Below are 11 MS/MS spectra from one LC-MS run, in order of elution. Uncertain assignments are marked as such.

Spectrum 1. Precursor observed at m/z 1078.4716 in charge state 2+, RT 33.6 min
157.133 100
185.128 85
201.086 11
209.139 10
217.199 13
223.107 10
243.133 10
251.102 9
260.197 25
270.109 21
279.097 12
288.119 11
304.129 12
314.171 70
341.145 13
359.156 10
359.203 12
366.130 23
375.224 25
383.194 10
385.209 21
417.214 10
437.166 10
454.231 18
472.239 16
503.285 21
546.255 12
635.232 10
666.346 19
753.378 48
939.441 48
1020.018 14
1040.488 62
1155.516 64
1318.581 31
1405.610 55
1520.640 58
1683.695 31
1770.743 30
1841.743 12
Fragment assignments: 260.20 y2 +LK | 375.22 y3 +D | 503.29 y4 +Q | 666.35 y5 +Y | 753.38 y6 +S | 939.44 y8 +GE | 1040.49 y9 +T | 1155.52 y10 +D | 1318.58 y11 +Y | 1405.61 y12 +S | 1520.64 y13 +D | 1683.70 y14 +Y | 1770.74 y15 +S | 185.13 b2 +AI | 314.17 b3 +E | 385.21 b4 +A | 472.24 b5 +S | 454.23 b5-H2O | 157.13 a2 | 201.09 internal EA | 223.11 internal SY-CO | 243.13 internal IE | 251.10 internal SY | 270.11 internal EAS-H2O | 279.10 internal YD | 288.12 internal EAS | 366.13 internal SYD | 437.17 internal ASYD
Suggested sequence: AIEASYDSYDTGESYQDLK at M+1 (confidence 0.99)
Monoisotopic mass: 2153.9277 Da; Cleavages seen: 15 of 18

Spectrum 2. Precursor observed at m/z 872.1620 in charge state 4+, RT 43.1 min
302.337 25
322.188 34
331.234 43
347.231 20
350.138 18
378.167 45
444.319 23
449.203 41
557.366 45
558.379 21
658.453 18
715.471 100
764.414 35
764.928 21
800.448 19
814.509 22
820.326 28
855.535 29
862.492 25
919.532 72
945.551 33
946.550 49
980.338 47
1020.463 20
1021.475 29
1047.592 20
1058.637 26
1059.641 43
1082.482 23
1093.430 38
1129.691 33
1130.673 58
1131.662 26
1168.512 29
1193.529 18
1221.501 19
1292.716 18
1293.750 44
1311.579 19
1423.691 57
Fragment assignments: 331.23 y3 +IAK | 444.32 y4 +L | 658.45 y6 +TL | 715.47 y7 +G | 862.49 y8 +M[Oxidation] | 919.53 y9 +G | 1047.59 y11 +GA | 820.33 b7 | 980.34 b8 +C[Carbamidomethyl] | 1093.43 b9 +L | 1221.50 b10 +Q | 1082.48 b18²⁺ | 855.54 y9-CH4SO
Suggested sequence: KESEAC[Carbamidomethyl]DC[Carbamidomethyl]LQGFQIC[Carbamidomethyl]HSLGGGTGAGM[Oxidation]GTLLIAK at M+3 (confidence 0.90)
Monoisotopic mass: 3481.6098 Da; Cleavages seen: 12 of 32; Source protein: Tubulin beta chain (QR46_4886, A0A132NM57); Taxon: Giardia duodenalis

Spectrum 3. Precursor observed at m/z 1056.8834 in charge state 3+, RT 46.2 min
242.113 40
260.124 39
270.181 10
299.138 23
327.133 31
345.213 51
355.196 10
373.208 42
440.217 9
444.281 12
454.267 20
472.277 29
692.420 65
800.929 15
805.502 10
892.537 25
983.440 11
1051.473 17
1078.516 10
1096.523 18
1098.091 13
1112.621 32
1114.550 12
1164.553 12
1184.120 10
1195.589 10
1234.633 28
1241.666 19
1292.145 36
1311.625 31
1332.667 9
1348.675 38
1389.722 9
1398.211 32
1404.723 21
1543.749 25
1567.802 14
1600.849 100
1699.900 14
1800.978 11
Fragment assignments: 692.42 y6 | 805.50 y7 +L | 892.54 y8 +S | 1112.62 y10 +GY | 1241.67 y11 +E | 1404.72 y12 +Y | 1600.85 y14 +PV | 800.93 y14²⁺ | 1699.90 y15 +V | 1800.98 y16 +T | 1098.09 y20²⁺ | 1184.12 y22²⁺ +GD | 1234.63 y23²⁺ +T | 1292.15 y24²⁺ +D | 1348.68 y25²⁺ +I | 1398.21 y26²⁺ +V | 260.12 b3 +TTG | 373.21 b4 +I | 472.28 b5 +V | 1567.80 b16 | 1389.72 y26-NH3²⁺ | 242.11 b3-H2O | 355.20 b4-H2O | 454.27 b5-H2O | 345.21 a4 | 444.28 a5 | 270.18 internal GIV
Suggested sequence: TTGIVIDTGDGVTHTVPVYEGYSLPHAVLR at M+1 (confidence 0.99)
Monoisotopic mass: 3166.6299 Da; Cleavages seen: 16 of 29; Source protein: Actin related protein (QR46_2537, A0A132NTQ8); Taxon: Giardia duodenalis

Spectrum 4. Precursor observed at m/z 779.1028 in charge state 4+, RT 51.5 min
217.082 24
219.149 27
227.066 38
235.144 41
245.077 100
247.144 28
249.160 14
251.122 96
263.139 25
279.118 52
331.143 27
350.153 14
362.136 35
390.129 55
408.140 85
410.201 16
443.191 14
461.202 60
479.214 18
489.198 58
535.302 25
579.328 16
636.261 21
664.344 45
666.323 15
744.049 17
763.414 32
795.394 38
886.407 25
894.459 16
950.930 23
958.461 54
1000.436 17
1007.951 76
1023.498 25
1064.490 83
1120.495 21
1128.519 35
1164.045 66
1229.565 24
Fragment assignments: 535.30 y4 | 664.34 y5 +E | 763.41 y6 +V | 894.46 y7 +M | 1023.50 y8 +E | 886.41 y14²⁺ | 950.93 y15²⁺ +E | 1007.95 y16²⁺ +N | 1064.49 y17²⁺ +L | 1128.52 y18²⁺ +Q | 1164.05 y19²⁺ +A | 1229.57 y20²⁺ +M | 245.08 b2 +ED | 408.14 b3 +Y | 227.07 b2-H2O | 390.13 b3-H2O | 489.20 b4-H2O | 636.26 b5-H2O | 217.08 a2 | 219.15 internal VF-CO | 235.14 internal YV-CO | 247.14 internal VF | 251.12 internal FM-CO | 263.14 internal YV | 279.12 internal FM | 331.14 internal MAQ | 350.15 internal FMA | 362.14 internal ETM
Suggested sequence: EDYVFMAQLNENAERYDEMVETMRK at M+2 (confidence 0.99)
Monoisotopic mass: 3110.3784 Da; Cleavages seen: 14 of 24; Source protein: 14-3-3 protein (QR46_1908, A0A132NVK0); Taxon: Giardia duodenalis

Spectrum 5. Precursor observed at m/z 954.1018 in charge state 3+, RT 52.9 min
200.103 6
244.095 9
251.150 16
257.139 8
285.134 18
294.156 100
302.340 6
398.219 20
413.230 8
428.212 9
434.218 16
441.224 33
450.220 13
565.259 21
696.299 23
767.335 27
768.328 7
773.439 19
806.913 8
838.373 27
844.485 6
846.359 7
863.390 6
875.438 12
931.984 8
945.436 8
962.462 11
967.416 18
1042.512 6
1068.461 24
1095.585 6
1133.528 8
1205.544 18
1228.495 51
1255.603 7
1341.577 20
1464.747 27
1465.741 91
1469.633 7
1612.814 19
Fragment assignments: 434.22 y3 +C[Carbamidomethyl]VR | 565.26 y4 +M | 696.30 y5 +M | 767.34 y6 +A | 838.37 y7 +A | 967.42 y8 +E | 1068.46 y9 +T | 1228.50 y10 +C[Carbamidomethyl] | 1341.58 y11 +I | 1469.63 y12 +Q | 428.21 b4 | 863.39 b8 | 962.46 b9 +V | 1205.54 b12 +GAD | 846.36 b8-NH3 | 945.44 b9-NH3 | 200.10 internal AQ | 244.10 internal NE
Suggested sequence: IANETNGYVGADLAQIC[Carbamidomethyl]TEAAMMC[Carbamidomethyl]VR at M+2 (confidence 0.98)
Monoisotopic mass: 2857.2867 Da; Cleavages seen: 14 of 25

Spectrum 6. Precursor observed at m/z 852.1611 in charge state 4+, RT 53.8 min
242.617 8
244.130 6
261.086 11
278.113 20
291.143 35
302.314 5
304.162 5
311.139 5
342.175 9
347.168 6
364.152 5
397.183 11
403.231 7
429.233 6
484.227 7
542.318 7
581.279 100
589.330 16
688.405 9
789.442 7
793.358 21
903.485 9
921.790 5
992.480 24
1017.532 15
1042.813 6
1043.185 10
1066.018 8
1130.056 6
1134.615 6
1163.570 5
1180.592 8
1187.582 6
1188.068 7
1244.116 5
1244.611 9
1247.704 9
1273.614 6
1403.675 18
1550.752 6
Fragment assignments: 347.17 y3 +DGR | 484.23 y4 +H | 242.62 y4²⁺ | 581.28 y5 +P | 291.14 y5²⁺ | 793.36 y7 +PD | 397.18 y7²⁺ | 992.48 y17²⁺ | 1066.02 y18²⁺ +F | 1130.06 y19²⁺ +K | 1187.58 y20²⁺ +D | 1244.12 y21²⁺ +L | 921.79 y23³⁺ +YI | 278.11 b2 +YN | 1273.61 b10 | 261.09 b2-NH3 | 244.13 internal DK | 311.14 internal FY | 364.15 internal TDF | 1244.61 y21²⁺ iso1
Suggested sequence: YNTDFYILDKFPLNARPFYTMPDPHDGR at M+2 (confidence 0.90)
Monoisotopic mass: 3402.6132 Da; Cleavages seen: 11 of 27

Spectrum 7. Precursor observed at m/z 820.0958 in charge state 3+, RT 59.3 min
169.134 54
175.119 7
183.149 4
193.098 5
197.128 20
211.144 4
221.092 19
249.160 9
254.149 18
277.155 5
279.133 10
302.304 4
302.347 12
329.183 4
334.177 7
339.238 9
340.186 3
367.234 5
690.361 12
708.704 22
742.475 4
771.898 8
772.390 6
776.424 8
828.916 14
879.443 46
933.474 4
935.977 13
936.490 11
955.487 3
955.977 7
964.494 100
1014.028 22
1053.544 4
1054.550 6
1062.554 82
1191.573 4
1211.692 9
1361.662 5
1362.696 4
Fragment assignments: 175.12 y1 +R | 690.36 y13²⁺ | 771.90 y14²⁺ +Y | 828.92 y15²⁺ +N | 879.44 y16²⁺ +T | 935.98 y17²⁺ +L | 964.49 y18²⁺ +G | 1014.03 y19²⁺ +V | 1062.55 y20²⁺ +P | 708.70 y20³⁺ | 221.09 b2 +YG | 334.18 b3 +I | 1362.70 y13-NH3 | 955.49 y18-H2O²⁺ | 955.98 y18-NH3²⁺ | 1053.54 y20-H2O²⁺ | 193.10 a2 | 169.13 internal PV-CO | 183.15 internal IP-CO | 197.13 internal PV | 211.14 internal IP | 254.15 internal PVG | 329.18 internal LTN | 367.23 internal GIPV
Suggested sequence: YGIPVGLTNYAAAYATGLLC[Carbamidomethyl]GRR at M+1 (confidence 0.90)
Monoisotopic mass: 2456.2634 Da; Cleavages seen: 10 of 22; Source protein: LSU ribosomal protein/ L18p/L5e family (QR46_4158, A0A132NPF9); Taxon: Giardia duodenalis

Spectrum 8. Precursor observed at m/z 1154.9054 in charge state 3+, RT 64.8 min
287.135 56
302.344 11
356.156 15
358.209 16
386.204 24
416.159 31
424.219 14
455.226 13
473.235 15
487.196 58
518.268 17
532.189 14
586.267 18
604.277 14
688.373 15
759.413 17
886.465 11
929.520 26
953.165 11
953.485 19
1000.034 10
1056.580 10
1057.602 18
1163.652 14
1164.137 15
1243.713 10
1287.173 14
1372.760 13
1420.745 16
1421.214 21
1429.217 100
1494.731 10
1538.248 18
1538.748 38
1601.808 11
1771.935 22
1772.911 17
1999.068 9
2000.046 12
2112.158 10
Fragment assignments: 518.27 y5 | 688.37 y7 +AV | 759.41 y8 +A | 929.52 y10 +GL | 1057.60 y11 +K | 1243.71 y13 +SV | 1372.76 y14 +E | 1601.81 y16 +ND | 1771.94 y18 +GL | 886.47 y18²⁺ | 1999.07 y20 +NL | 1000.03 y20²⁺ | 2112.16 y21 +L | 1056.58 y21²⁺ | 1163.65 y23²⁺ +TI | 1429.22 y28²⁺ | 1494.73 y29²⁺ +M | 1538.25 y30²⁺ +S | 287.14 b4 | 386.20 b5 +V | 473.24 b6 +S | 604.28 b7 +M | 1420.75 y28-NH3²⁺ | 455.23 b6-H2O | 586.27 b7-H2O | 358.21 a5 | 532.19 internal PGMMD | 1538.75 y30²⁺ iso1
Suggested sequence: SGAAVSMPGMMDTILNLGLNDESVKGLAAVTGNAR at M+2 (confidence 0.90)
Monoisotopic mass: 3459.7160 Da; Cleavages seen: 16 of 34

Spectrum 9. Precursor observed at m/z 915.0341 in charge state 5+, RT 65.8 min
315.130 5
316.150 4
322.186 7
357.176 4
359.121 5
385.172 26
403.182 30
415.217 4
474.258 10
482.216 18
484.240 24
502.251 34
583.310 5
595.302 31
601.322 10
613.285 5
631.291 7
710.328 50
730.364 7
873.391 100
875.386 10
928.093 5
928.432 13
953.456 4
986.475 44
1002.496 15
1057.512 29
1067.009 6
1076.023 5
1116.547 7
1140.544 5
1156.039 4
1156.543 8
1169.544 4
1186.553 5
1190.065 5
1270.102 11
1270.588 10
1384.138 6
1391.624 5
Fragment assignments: 322.19 y2 +FR | 482.22 y3 +C[Carbamidomethyl] | 595.30 y4 +I | 710.33 y5 +D | 873.39 y6 +Y | 986.48 y7 +L | 1057.51 y8 +A | 1186.55 y9 +E | 403.18 b4 | 502.25 b5 +V | 601.32 b6 +V | 730.36 b7 +E | 385.17 b4-H2O | 484.24 b5-H2O | 583.31 b6-H2O | 474.26 a5 | 315.13 internal NEA | 316.15 internal DTV | 359.12 internal DNE | 415.22 internal DTVV
Suggested sequence: VSDTVVEPYNATLSVHQLVEHADEVFC[Carbamidomethyl]IDNEALYDIC[Carbamidomethyl]FR at M+3 (confidence 0.60) / VSDTVVEPYN[Deamidated]ATLSVHQLVEHADEVFC[Carbamidomethyl]IDNEALYDIC[Carbamidomethyl]FR at M+2 (confidence 0.10) / VSDTVVEPYNATLSVHQLVEHADEVFC[Carbamidomethyl]IDN[Deamidated]EALYDIC[Carbamidomethyl]FR at M+2 (confidence 0.10)
Source protein: Tubulin beta chain (QR46_4886, A0A132NM57); Taxon: Giardia duodenalis

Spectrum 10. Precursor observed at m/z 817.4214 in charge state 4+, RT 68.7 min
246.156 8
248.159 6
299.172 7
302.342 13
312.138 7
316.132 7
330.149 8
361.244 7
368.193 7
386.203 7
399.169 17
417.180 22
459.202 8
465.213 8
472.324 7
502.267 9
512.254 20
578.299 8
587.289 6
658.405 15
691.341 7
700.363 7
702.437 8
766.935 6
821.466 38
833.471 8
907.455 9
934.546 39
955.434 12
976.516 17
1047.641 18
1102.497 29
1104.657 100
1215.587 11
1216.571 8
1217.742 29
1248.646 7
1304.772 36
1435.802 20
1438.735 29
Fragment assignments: 248.16 y2 +TK | 361.24 y3 +L | 702.44 y6 +IDI | 833.47 y7 +M | 1438.74 y12 | 976.52 y18²⁺ | 299.17 b3 +LGQ | 459.20 b4 +C[Carbamidomethyl] | 955.43 b9 | 1102.50 b10 +F | 1215.59 b11 +L | 502.27 internal KPEF
Suggested sequence: LGQC[Carbamidomethyl]PNIDGFLVGGASLKPEFMTMIDILTK at M+1 (confidence 0.90)
Monoisotopic mass: 3264.6597 Da; Cleavages seen: 11 of 29

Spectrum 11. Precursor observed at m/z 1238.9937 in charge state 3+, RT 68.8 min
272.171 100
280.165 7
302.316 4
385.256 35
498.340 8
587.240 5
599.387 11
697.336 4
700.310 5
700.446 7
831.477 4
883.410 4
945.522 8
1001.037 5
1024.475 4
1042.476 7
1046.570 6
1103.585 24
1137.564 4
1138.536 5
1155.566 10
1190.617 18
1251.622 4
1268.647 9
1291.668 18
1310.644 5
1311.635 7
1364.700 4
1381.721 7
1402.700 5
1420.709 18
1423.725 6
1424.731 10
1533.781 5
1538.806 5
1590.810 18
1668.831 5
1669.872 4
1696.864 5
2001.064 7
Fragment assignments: 272.17 y2 +PR | 385.26 y3 +I | 498.34 y4 +L | 599.39 y5 +T | 831.48 y7 +MT | 945.52 y8 +N | 1046.57 y9 +T | 1103.59 y10 +G | 1190.62 y11 +S | 1291.67 y12 +T | 1420.71 y13 +E | 1533.78 y14 +I | 1590.81 y15 +G | 587.24 b7 | 1042.48 b11 | 1155.57 b12 +L | 1268.65 b13 +L | 1381.72 b14 +L | 1696.86 b17 +DVT | 1402.70 y13-H2O | 1024.48 b11-H2O | 1137.56 b12-H2O | 1138.54 b12-NH3 | 1251.62 b13-NH3 | 1364.70 b14-NH3
Suggested sequence: DQAGSGAINDILLLDVTP[Oxidation]LSLGIETSGTNMTTLIPR at M+2 (confidence 0.90)
Monoisotopic mass: 3711.9241 Da; Cleavages seen: 19 of 35; Source protein: Cytosolic HSP70 (QR46_4664, A0A132NNL3); Taxon: Giardia duodenalis

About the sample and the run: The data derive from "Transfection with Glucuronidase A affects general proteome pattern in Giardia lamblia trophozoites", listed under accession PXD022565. Taxonomy: Giardia duodenalis assemblage B. Digested with trypsin. Acquisition: HCD on Q Exactive HF.